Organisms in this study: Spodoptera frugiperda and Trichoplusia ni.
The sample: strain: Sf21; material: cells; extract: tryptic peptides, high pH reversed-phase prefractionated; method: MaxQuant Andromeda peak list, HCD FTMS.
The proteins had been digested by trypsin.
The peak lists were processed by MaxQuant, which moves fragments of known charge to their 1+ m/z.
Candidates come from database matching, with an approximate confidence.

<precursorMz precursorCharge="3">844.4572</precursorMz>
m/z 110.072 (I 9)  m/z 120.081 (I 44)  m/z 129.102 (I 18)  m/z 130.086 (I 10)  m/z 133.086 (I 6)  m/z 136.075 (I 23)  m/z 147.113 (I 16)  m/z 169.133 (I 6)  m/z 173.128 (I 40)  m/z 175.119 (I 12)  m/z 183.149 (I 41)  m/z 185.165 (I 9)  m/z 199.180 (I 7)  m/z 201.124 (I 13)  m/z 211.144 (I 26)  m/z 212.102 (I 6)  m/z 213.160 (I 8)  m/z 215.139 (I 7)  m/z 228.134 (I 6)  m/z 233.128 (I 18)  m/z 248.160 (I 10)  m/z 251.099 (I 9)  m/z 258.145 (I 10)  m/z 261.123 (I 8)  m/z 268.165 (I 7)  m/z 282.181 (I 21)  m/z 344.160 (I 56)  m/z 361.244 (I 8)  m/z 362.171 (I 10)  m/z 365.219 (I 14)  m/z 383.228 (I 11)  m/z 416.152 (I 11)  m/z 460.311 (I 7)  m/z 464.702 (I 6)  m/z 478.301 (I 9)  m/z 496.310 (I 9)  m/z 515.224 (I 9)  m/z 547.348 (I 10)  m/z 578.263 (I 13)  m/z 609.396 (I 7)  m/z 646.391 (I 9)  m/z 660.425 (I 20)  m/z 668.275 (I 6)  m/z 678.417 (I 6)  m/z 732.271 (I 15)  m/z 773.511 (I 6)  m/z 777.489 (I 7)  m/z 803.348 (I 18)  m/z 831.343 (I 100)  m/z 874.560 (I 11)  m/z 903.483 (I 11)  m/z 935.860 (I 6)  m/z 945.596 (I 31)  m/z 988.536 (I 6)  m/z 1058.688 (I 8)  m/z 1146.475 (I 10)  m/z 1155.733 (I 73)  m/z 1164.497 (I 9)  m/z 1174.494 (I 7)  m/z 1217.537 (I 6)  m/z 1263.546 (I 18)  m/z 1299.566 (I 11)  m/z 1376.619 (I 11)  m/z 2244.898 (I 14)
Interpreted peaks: y1 at 147.11, y2 at 248.16, y3 at 361.24, y4 at 460.31, y5 at 547.35, y6 at 660.43, y7 at 773.51, y8 at 874.56, y9 at 945.60, y10 at 1058.69, y11 at 1155.73, b3 at 416.15, b4 at 515.22, b6 at 732.27, b7 at 831.34, b8(2+) at 464.70, b11 at 1263.55, b12 at 1376.62, y1-H2O at 129.10, y1-NH3 at 130.09, b10-H2O at 1174.49, a2 at 251.10, a7 at 803.35, int. LS-CO at 173.13, int. LP-CO at 183.15, int. VL-CO at 185.17, int. LS at 201.12, int. LP at 211.14, int. VL at 213.16, int. TI at 215.14, int. PY-CO at 233.13, int. PY at 261.12, int. ALP at 282.18, int. PYT-H2O at 344.16, int. PYT at 362.17, int. TALP at 383.23, int. PIATI at 496.31, int. PIATIL at 609.40, imm(H) at 110.07, imm(Y) at 136.08
Best match: YDHVC(cam)GVPYTALPIATILSVLTK, almost certain, 99%
Modified residues: carbamidomethylation on C5
Monoisotopic mass: 2530.3505 Da
Share of listed intensity explained: 76%
Backbone bonds with an ion: 17 of 22
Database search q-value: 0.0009
Observed mass: 2530.350 Da
Order taken from the database: Y1-H3, C5-G6, Y9-A11